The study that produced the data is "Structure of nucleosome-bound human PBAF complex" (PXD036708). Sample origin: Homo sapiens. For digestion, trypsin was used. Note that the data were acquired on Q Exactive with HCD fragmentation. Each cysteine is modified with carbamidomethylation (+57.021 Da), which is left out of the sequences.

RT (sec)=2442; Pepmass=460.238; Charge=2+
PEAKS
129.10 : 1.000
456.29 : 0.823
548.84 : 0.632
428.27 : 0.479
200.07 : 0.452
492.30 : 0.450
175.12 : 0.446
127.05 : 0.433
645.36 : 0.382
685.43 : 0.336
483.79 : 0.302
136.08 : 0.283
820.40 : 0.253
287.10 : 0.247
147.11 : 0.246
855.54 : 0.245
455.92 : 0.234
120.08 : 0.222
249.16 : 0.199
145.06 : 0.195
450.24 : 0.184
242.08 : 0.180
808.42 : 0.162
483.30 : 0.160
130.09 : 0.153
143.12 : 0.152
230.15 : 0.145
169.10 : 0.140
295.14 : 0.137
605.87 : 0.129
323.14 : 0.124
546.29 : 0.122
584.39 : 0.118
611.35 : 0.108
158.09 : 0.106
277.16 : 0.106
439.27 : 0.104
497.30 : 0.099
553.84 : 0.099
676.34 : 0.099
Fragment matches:
ion	m/z
y1 +K	147.11
y7	820.40
y1-NH3	130.09
a2	129.10
imm. F	120.08
Best match: VGD(-18.01)CVFIK, less likely, 35%
Measured neutral mass: 918.461 Da